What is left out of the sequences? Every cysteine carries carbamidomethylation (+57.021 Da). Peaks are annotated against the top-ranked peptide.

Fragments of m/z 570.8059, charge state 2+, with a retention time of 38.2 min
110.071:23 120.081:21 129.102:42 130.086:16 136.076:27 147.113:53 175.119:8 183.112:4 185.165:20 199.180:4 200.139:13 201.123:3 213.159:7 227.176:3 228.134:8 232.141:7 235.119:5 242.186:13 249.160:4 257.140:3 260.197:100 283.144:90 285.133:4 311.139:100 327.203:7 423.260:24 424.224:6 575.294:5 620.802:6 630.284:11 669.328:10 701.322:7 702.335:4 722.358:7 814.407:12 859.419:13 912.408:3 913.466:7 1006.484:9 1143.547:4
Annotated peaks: 175.119 [y1], 200.139 [a2], 228.134 [b2], 232.141 [y2], 327.203 [b3], 423.260 [b4-NH3], 630.284 [y6], 701.322 [y7], 814.407 [y8], 913.466 [y9]
Peptide candidates: {"NLVLAPGEDGR": 0.90}
PTMs: none
Molecular formula: C48H81N15O17
Monoisotopic mass: 1139.5935 Da
Mass error: +3.3 ppm
Intensity explained: 15%
Cleavages seen: 6 of 10
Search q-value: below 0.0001
Protein match: Neurofascin (NFASC, G1T9B9)
Species: Oryctolagus cuniculus
Observed mass: 1139.597 Da
Order not shown by the fragments: N1-L2, P6-D9
Probable co-eluting peptide: VLSAPPHFHFGQTNR/3 at m/z 569.96, with 213.159 [b2], 575.294 [y5], 722.358 [y6], 859.419 [y7], 1006.484 [y8], 1143.547 [y9]

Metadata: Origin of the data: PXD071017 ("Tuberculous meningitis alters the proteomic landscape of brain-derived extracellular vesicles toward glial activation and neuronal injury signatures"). Sampled organism(s): Oryctolagus cuniculus. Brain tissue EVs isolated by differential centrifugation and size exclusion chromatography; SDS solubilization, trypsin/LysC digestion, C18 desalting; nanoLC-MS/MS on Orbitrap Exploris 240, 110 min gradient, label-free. Experimental condition: material: brain-derived extracellular vesicles. The protease used was trypsin. Measurements were performed with Orbitrap Exploris 240 as the instrument.